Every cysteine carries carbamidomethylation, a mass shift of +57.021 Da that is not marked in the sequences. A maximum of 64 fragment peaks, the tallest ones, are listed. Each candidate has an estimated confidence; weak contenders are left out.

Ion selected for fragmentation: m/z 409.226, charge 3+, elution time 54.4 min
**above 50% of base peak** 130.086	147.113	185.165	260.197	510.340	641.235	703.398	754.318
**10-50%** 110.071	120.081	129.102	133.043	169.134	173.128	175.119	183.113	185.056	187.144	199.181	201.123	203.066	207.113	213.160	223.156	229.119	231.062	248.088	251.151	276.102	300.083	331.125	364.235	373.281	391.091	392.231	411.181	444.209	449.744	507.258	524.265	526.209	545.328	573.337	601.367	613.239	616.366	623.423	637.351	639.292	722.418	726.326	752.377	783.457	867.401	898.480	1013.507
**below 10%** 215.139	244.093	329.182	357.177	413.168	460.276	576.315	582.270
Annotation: 110.071: immonium H, 129.102: y1-H2O, 130.086: y1-NH3, 133.043: immonium C(cam), 147.113: y1, 185.165: a2, 187.144: y3(2+), 213.160: b2, 260.197: y2, 364.235: int IHI, 373.281: y3, 391.091: int DDC, 392.231: y6(2+), 411.181: int CIH, 449.744: y7(2+), 507.258: y8(2+), 510.340: y4, 524.265: int CIHI, 526.209: int DCIH, 623.423: y5, 783.457: y6, 898.480: y7, 1013.507: y8
Ranked matches:
* VLDDCIHIIK | 99%
Modifications: only the fixed ones; Formula: C54H92N14O16S; Calculated monoisotopic mass: 1224.6536 Da; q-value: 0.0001; Source protein: DUF47 family protein (GQ588_03025, A0A857DHC0); Order not shown by the fragments: V1-L2
Likely also present: LSAGDILK [z=2] - 201.123: b2, 329.182: b4, 444.209: b5, 545.328: y5, 616.366: y6, 703.398: y7

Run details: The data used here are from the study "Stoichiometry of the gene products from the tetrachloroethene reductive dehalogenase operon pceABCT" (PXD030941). Organism(s): Dehalobacter restrictus. Digestion was done with trypsin. Instrument: Orbitrap Exploris 480; fragmentation: HCD.